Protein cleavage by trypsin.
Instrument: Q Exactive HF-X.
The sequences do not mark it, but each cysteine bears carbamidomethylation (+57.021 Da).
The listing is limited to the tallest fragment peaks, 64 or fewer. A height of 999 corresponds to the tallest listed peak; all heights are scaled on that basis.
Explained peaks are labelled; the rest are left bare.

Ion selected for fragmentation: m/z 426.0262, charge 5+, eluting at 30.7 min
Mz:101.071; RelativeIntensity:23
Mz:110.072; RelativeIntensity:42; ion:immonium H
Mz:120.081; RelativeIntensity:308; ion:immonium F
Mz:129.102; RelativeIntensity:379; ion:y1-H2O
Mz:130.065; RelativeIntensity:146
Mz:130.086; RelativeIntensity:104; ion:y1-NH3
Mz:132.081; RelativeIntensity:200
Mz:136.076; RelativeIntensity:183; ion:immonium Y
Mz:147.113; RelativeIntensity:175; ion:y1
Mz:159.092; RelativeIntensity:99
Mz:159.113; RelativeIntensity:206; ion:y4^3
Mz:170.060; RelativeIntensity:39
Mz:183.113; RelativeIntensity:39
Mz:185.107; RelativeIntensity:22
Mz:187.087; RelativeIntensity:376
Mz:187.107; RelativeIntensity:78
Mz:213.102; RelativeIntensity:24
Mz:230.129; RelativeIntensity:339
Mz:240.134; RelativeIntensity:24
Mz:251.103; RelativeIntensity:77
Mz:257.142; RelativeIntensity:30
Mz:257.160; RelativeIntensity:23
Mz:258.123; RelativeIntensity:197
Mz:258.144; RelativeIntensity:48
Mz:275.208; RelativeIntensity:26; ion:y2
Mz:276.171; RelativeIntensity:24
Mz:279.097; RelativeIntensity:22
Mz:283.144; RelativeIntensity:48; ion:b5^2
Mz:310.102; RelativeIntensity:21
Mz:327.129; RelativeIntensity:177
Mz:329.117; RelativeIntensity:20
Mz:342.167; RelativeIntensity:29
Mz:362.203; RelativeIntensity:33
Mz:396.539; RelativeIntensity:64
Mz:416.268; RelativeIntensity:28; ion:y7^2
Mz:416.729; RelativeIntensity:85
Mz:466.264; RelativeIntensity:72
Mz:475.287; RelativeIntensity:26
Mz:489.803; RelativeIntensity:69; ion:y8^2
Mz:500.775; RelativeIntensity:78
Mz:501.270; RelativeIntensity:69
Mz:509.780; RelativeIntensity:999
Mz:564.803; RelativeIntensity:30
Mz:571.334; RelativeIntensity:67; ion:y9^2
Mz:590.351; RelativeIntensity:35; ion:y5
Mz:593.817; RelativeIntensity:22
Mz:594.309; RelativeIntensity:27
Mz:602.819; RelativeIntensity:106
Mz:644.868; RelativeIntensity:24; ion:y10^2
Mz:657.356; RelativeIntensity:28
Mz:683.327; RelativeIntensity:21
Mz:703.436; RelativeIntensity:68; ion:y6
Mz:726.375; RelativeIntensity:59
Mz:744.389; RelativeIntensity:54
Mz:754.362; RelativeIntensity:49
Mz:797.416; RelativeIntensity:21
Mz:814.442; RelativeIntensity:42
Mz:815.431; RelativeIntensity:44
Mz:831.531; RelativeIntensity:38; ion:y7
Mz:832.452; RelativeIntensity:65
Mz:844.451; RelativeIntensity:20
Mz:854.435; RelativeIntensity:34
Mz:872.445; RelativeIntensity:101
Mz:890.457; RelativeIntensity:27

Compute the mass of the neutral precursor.
The calculation (m/z − 1.00728) × 5 returns 2125.095 Da.

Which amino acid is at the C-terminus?
K, lysine.

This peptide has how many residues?
The peptide has 18 residues.

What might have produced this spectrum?
LNAEHDGTFYFKIDTVKK
P(correct): 99%
Alternatives: nothing close

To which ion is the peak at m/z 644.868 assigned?
That peak, m/z 644.868, is y10^2: the last 10 residues (FYFKIDTVKK), charge 2+.

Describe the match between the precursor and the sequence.
Error +4.8 ppm vs. calculated m/z 426.0242.